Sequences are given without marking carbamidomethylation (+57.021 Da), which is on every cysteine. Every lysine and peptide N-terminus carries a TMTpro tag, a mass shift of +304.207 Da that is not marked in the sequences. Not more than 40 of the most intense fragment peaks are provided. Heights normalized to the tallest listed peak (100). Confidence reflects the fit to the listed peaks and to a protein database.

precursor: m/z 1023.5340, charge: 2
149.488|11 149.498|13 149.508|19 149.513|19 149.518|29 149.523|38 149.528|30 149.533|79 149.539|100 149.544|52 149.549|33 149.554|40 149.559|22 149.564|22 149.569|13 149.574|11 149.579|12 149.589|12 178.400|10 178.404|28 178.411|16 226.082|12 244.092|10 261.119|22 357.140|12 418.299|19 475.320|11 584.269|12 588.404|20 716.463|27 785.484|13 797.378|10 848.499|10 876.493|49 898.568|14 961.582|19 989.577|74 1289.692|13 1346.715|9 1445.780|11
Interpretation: LGLQCLPSDGVQNVNQ (90%)
Modifications: only the fixed ones
Calculated monoisotopic mass: 2045.0536 Da
Intensity explained: 29%
Cleavages seen: 7 of 15
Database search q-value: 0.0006
Source protein: Reduced folate transporter (SLC19A1, P41440)
Protein's organism: Homo sapiens
Stretches of unproven order: P7-V14, N15-Q16
Interpreted peaks: 244.09 = y2-17 | 261.12 = y2 | 357.14 = internal PSDG | 418.30 = b1 | 475.32 = b2 | 584.27 = internal PSDGVQ | 588.40 = b3 | 716.46 = b4 | 848.50 = a5 | 876.49 = b5 | 961.58 = a6 | 989.58 = b6

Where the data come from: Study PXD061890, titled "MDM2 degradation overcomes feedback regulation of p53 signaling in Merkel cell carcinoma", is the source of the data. Sampled organism(s): Homo sapiens. The digestion used trypsin. Acquisition details: instrument Orbitrap Fusion Lumos, fragmentation HCD.